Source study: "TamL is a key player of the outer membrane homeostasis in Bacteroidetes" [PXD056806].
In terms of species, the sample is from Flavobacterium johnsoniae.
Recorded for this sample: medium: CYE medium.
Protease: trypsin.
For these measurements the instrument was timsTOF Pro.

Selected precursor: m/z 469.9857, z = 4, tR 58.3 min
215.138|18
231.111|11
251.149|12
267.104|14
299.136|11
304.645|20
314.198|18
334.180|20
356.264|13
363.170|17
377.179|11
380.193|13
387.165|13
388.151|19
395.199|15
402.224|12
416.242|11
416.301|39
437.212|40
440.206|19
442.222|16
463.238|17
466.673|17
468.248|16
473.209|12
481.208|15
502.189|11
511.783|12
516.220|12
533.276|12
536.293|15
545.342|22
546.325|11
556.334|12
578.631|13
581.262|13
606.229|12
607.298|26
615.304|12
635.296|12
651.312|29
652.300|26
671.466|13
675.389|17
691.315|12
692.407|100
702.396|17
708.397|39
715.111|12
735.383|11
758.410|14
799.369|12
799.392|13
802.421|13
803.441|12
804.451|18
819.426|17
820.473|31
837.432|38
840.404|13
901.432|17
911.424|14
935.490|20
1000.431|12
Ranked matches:
- GSGLHEVDFDQFEIKR | probable
PTMs: none
Molecular formula: C83H125N23O27
Theoretical neutral mass: 1875.9115 Da
Mass error: +1.2 ppm
Order not fixed by the main ion series: S2-E6, V7-F9, I14-R16
Identified fragments:
* 380.193 = internal LHE
* 402.224 = y6-NH3^2+
* 416.301 = y3
* 437.212 = internal GLHE
* 468.248 = y7^2+
* 533.276 = y8-NH3^2+
* 545.342 = y4
* 581.262 = b6
* 607.298 = y15^3+
* 675.389 = y5-NH3
* 692.407 = y5
* 803.441 = y6-NH3
* 820.473 = y6
* 901.432 = y15-H2O^2+
* 935.490 = y7